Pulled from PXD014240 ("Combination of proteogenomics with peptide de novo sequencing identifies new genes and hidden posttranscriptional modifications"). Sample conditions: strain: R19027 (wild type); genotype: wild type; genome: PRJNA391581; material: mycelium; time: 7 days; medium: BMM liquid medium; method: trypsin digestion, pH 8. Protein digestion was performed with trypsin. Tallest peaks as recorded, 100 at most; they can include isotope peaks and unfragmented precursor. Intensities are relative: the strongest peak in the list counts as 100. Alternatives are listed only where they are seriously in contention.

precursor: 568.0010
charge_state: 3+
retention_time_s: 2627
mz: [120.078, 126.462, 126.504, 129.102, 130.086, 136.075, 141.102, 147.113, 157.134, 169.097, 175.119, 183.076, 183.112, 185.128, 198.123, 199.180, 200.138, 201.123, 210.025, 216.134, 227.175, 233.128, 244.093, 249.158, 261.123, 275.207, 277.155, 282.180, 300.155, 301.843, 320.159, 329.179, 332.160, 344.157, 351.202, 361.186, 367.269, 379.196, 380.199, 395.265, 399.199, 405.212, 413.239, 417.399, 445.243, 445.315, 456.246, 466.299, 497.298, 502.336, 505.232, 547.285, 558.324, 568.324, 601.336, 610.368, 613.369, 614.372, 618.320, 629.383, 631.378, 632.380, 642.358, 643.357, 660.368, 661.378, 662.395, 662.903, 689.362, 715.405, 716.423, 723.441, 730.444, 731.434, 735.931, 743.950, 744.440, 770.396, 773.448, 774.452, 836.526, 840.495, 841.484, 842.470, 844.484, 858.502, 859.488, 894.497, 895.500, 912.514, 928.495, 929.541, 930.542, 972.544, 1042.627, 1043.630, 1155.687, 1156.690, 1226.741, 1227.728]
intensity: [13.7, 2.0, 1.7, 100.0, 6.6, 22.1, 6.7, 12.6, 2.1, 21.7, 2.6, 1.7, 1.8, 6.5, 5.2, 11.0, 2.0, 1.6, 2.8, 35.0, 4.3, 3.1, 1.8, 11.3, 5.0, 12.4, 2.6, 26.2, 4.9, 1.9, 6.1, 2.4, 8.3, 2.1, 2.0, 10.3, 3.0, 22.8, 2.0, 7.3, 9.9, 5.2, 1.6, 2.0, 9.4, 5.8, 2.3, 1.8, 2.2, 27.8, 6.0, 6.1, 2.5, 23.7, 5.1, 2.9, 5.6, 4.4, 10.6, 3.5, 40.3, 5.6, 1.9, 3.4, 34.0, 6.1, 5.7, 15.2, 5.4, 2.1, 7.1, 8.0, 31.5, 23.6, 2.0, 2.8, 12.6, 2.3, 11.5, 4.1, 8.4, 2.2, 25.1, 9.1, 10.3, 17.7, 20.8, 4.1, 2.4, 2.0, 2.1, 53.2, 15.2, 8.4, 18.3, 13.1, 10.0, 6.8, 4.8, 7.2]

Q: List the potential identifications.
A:
- SKYPALLAQVEGGIKK: 99%

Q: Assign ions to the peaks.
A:
* 147.113 = y1
* 275.207 = y2
* 445.315 = y4
* 502.336 = y5
* 631.378 = y6
* 730.444 = y7
* 858.502 = y8
* 929.541 = y9
* 1042.627 = y10
* 1155.687 = y11
* 1226.741 = y12
* 662.395 = y13^2
* 216.134 = b2
* 379.196 = b3
* 547.285 = b5
* 660.368 = b6
* 773.448 = b7
* 844.484 = b8
* 972.544 = b9
* 129.102 = y1-H2O
* 130.086 = y1-NH3
* 613.369 = y6-H2O
* 840.495 = y8-H2O
* 841.484 = y8-NH3
* 912.514 = y9-NH3
* 198.123 = b2-H2O
* 361.186 = b3-H2O
* 642.358 = b6-H2O
* 643.357 = b6-NH3
* 351.202 = a3
* 141.102 = internal-PA-CO
* 157.134 = internal-AL-CO
* 169.097 = internal-PA
* 185.128 = internal-AL
* 199.180 = internal-LL-CO
* 227.175 = internal-LL
* 233.128 = internal-YP-CO
* 244.093 = internal-EGG
* 261.123 = internal-YP
* 282.180 = internal-PAL
* 332.160 = internal-YPA
* 395.265 = internal-PALL
* 445.243 = internal-YPAL
* 466.299 = internal-PALLA
* 136.075 = Imm-Y
* 380.199 = b3+i
* 614.372 = y6-H2O+i
* 632.380 = y6+i
* 774.452 = b7+i
* 930.542 = y9+i
* 1043.630 = y10+i
* 1156.690 = y11+i

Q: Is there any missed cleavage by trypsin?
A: missed=2; after K2 and K15.

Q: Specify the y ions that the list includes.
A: y1, y2, y4, y5, y6, y7, y8, y9, y10, y11, y12 and y13.

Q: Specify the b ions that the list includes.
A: b2, b3, b5, b6, b7, b8 and b9.

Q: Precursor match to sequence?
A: A theoretical m/z of 568.0014 puts the error at -0.8 ppm.